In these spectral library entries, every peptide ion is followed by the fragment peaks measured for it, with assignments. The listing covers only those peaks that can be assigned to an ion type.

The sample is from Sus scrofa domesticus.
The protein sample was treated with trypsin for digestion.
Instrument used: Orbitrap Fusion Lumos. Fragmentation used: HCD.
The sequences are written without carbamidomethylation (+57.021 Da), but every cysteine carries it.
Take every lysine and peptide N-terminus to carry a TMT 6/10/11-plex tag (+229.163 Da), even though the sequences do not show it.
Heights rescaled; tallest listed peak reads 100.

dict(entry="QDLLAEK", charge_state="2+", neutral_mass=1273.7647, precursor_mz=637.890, MZ=[230.17,330.23,358.23,376.28,473.26,505.32,576.36,586.34,689.44,699.42,770.46,802.52,899.50,917.55], rel=[100.0,18.7,17.4,37.0,90.0,19.6,32.8,51.3,20.2,39.1,23.1,21.4,15.3,11.6], assignment=["intact tag","a1","b1","y1","b2","y2","y3","b3","y4","b4","b5","y5","b6","y6"])
ID confidence: 99%

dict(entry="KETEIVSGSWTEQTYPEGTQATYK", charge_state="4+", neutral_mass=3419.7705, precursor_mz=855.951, MZ=[136.08,159.09,199.11,213.09,227.10,230.17,231.10,284.12,376.28,473.78,530.33,539.34,579.86,623.38,640.39,642.88,651.89,686.40,695.40,711.42,788.44,829.96,839.48,946.56,997.55,1059.64,1158.71,1223.64,1389.79], rel=[33.7,41.5,22.5,11.5,21.7,100.0,11.5,17.2,72.9,76.2,73.7,39.4,71.5,36.4,48.6,26.2,52.8,52.5,72.4,37.5,10.8,24.6,13.8,35.0,15.1,27.8,21.8,32.2,12.0], assignment=["immonium Y","immonium W","internal-PE-CO","internal-ET-H2O","internal-PE","intact tag","internal-ET","internal-PEG","y1","b4²⁺","b5²⁺","y2","b6²⁺","b7²⁺","y3","b8-H2O²⁺","b8²⁺","b9-H2O²⁺","b9²⁺","y4","b10²⁺","b11-H2O²⁺","y5","b4","y7","b5","b6","y9","b9"])
ID confidence: 99%

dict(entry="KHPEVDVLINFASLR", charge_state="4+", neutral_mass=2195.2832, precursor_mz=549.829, MZ=[120.08,175.12,230.17,362.75,375.24,388.90,446.27,475.80,525.33,582.84,587.43,593.34,632.38,688.92,690.36,707.38,724.49,820.47], rel=[12.5,7.2,11.8,9.5,5.8,4.6,10.3,10.5,5.0,100.0,3.4,8.1,24.4,8.8,4.1,17.3,4.1,5.2], assignment=["immonium F","y1","intact tag","b2²⁺","y3","b6³⁺","y4","b4²⁺","b5²⁺","b6²⁺","b1","y5","b7²⁺","b8²⁺","y6-NH3","y6","b2","y7"])
ID confidence: 99%